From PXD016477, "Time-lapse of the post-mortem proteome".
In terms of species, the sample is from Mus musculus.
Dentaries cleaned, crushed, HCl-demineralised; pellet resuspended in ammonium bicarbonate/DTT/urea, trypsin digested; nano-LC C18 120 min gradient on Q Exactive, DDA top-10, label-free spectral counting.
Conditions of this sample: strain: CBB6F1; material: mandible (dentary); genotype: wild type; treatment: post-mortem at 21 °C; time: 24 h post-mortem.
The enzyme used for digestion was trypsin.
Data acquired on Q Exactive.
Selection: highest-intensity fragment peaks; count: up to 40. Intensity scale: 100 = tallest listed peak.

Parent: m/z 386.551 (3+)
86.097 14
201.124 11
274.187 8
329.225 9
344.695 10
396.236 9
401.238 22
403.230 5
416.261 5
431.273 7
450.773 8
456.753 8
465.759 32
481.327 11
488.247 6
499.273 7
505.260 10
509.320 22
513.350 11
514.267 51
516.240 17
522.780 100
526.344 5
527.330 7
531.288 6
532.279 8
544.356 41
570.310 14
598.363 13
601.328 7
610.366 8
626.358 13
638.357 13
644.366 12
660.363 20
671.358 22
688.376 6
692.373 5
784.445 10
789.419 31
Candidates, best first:
1. INELTAQRGR	0.90
Calculated mass: 1156.6313 Da | Matched intensity: 48% | Bonds covered: 4 of 9 | Organism: Mus musculus | Termini: one end was not made by the enzyme | Order not shown by the fragments: T5-R10
Ion assignments: 688.376 = y6, 344.695 = y6++, 401.238 = y7++, 465.759 = y8++, 522.780 = y9++, 499.273 = y4-NH3, 570.310 = y5-NH3, 671.358 = y6-NH3, 784.445 = y7-NH3, 456.753 = y8-H2O++, 514.267 = y9-NH3++, 86.097 = Imm-L/I